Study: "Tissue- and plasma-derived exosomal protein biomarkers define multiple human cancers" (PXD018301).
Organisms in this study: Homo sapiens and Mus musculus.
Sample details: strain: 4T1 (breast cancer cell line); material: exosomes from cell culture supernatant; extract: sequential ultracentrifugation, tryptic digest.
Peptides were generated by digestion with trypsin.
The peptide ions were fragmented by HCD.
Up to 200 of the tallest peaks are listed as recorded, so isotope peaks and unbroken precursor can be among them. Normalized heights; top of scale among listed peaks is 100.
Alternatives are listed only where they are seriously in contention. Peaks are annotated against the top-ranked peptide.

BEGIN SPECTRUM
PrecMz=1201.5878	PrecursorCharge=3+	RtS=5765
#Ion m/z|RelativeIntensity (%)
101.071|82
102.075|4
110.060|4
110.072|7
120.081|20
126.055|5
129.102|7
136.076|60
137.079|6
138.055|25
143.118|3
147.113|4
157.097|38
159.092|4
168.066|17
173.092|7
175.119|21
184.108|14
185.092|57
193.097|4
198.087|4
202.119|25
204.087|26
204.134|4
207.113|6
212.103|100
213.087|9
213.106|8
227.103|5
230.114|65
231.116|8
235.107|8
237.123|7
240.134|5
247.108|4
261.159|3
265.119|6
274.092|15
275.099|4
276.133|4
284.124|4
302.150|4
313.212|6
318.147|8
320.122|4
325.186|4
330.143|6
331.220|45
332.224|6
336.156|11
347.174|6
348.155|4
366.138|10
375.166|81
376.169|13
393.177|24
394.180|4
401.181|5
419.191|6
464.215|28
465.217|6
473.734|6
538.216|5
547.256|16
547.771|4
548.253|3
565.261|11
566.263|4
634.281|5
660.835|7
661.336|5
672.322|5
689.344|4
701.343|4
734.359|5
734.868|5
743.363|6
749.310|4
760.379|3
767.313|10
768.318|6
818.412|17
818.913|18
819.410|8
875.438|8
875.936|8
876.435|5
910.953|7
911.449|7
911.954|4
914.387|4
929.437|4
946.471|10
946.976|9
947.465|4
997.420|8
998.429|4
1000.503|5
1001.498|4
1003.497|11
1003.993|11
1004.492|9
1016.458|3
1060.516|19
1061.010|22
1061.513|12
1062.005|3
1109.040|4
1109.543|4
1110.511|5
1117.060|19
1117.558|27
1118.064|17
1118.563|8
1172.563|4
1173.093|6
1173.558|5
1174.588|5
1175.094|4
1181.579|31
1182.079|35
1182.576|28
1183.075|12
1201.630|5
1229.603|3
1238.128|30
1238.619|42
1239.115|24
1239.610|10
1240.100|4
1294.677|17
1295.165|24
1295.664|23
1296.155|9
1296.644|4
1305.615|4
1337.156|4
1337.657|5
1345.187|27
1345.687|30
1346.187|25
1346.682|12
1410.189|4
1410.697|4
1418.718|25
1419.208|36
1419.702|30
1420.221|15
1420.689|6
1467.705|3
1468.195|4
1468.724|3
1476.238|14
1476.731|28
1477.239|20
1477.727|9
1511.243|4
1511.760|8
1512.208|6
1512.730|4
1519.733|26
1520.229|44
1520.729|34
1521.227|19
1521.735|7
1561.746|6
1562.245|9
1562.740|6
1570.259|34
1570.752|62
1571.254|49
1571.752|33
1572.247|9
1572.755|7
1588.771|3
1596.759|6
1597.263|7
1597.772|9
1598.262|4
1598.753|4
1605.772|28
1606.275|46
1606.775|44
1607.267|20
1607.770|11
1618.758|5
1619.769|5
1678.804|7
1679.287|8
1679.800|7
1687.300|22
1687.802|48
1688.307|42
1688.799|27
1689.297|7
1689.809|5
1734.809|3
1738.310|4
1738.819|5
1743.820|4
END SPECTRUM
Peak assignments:
175.119 → y1 +R
331.220 → y2 +R
689.344 → y5 +GWD
760.379 → y6 +A
946.471 → y7 +W
473.734 → y7 2+
660.835 → y10 2+ +NLF
1467.705 → y11 +F
734.359 → y11 2+
818.412 → y13 2+ +PA
875.438 → y14 2+ +N
910.953 → y15 2+ +A
1003.497 → y17 2+ +NA
1060.516 → y18 2+ +N
1117.060 → y19 2+ +L
1181.579 → y20 2+ +E
1238.128 → y21 2+ +L
1294.677 → y22 2+ +L
1345.187 → y23 2+ +T
1418.718 → y24 2+ +F
1476.238 → y25 2+ +D
1519.733 → y26 2+ +S
1570.259 → y27 2+ +T
1605.772 → y28 2+ +A
1687.300 → y29 2+ +Y
230.114 → b2 +[Carbamidomethyl]-AT
393.177 → b3 +Y
464.215 → b4 +A
565.261 → b5 +T
767.313 → b7 +SD
914.387 → b8 +F
313.212 → y2-H2O
672.322 → y5-NH3
743.363 → y6-NH3
929.437 → y7-NH3
1172.563 → y20-H2O 2+
1229.603 → y21-NH3 2+
1410.189 → y24-NH3 2+
1511.243 → y26-NH3 2+
1561.746 → y27-NH3 2+
1678.804 → y29-NH3 2+
212.103 → b2-H2O
375.166 → b3-H2O
547.256 → b5-H2O
634.281 → b6-H2O
749.310 → b7-H2O
997.420 → b9-H2O
1110.511 → b10-H2O
101.071 → a1
202.119 → a2
173.092 → int(AT)
207.113 → int(YA-CO)
235.107 → int(YA)
237.123 → int(TY-CO)
247.108 → int(TY-H2O)
261.159 → int(LF)
265.119 → int(TY)
318.147 → int(TYA-H2O)
336.156 → int(TYA)
120.081 → imm F
136.076 → imm Y
159.092 → imm W
102.075 → a1 isotope
137.079 → imm Y isotope
213.106 → b2-H2O isotope
231.116 → b2 isotope
332.224 → y2 isotope
376.169 → b3-H2O isotope
394.180 → b3 isotope
465.217 → b4 isotope
566.263 → b5 isotope
661.336 → y10 2+ isotope
768.318 → b7 isotope
818.913 → y13 2+ isotope
819.410 → y13 2+ 2nd isotope
875.936 → y14 2+ isotope
876.435 → y14 2+ 2nd isotope
911.449 → y15 2+ isotope
911.954 → y15 2+ 2nd isotope
998.429 → b9-H2O isotope
1003.993 → y17 2+ isotope
1004.492 → y17 2+ 2nd isotope
1061.010 → y18 2+ isotope
1061.513 → y18 2+ 2nd isotope
1062.005 → y18 2+ 3rd isotope
1117.558 → y19 2+ isotope
1118.064 → y19 2+ 2nd isotope
1118.563 → y19 2+ 3rd isotope
1182.079 → y20 2+ isotope
1182.576 → y20 2+ 2nd isotope
1183.075 → y20 2+ 3rd isotope
1345.687 → y23 2+ isotope
1346.187 → y23 2+ 2nd isotope
1346.682 → y23 2+ 3rd isotope
1410.697 → y24-NH3 2+ isotope
1419.208 → y24 2+ isotope
1419.702 → y24 2+ 2nd isotope
1476.731 → y25 2+ isotope
1477.239 → y25 2+ 2nd isotope
1520.229 → y26 2+ isotope
1520.729 → y26 2+ 2nd isotope
1521.227 → y26 2+ 3rd isotope
1562.245 → y27-NH3 2+ isotope
1562.740 → y27-NH3 2+ 2nd isotope
1570.752 → y27 2+ isotope
1571.254 → y27 2+ 2nd isotope
1571.752 → y27 2+ 3rd isotope
1606.275 → y28 2+ isotope
1606.775 → y28 2+ 2nd isotope
1607.267 → y28 2+ 3rd isotope
1687.802 → y29 2+ isotope
1688.307 → y29 2+ 2nd isotope
1688.799 → y29 2+ 3rd isotope
Top hit: [Carbamidomethyl]-ATYATSDFTLLELNNAANPAFNLFWAGWDRR
ID confidence: more likely than not